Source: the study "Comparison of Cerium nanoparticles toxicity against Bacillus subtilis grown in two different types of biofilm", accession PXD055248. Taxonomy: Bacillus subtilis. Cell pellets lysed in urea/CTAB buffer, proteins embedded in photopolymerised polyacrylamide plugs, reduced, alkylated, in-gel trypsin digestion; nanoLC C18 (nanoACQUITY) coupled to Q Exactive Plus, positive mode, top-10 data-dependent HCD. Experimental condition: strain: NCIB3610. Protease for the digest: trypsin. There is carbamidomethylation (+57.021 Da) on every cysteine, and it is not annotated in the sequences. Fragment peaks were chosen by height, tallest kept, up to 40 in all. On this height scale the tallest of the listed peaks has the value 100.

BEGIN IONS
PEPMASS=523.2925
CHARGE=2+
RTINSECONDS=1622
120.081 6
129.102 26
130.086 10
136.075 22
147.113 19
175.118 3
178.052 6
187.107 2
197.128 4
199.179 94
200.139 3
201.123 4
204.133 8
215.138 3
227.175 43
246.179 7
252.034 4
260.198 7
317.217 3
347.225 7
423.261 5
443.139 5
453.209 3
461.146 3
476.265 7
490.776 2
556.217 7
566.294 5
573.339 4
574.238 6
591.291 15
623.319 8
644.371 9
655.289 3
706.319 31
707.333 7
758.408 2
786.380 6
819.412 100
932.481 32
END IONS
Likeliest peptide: ILLN[+0.9840]DETVK
Est. probability: 99%
Alternative assignments: none
Monoisotopic mass: 1044.5703 Da
Share of listed intensity explained: 74%
Cleavages seen: 8 of 8
What each peak is: 147.11 -> y1 | 246.18 -> y2 | 347.23 -> y3 | 476.27 -> y4 | 591.29 -> y5 | 706.32 -> y6 | 819.41 -> y7 | 932.48 -> y8 | 227.18 -> b2 | 129.10 -> y1-H2O | 130.09 -> y1-NH3 | 199.18 -> a2 | 201.12 -> TV internal | 461.15 -> N[+0.9840]DET internal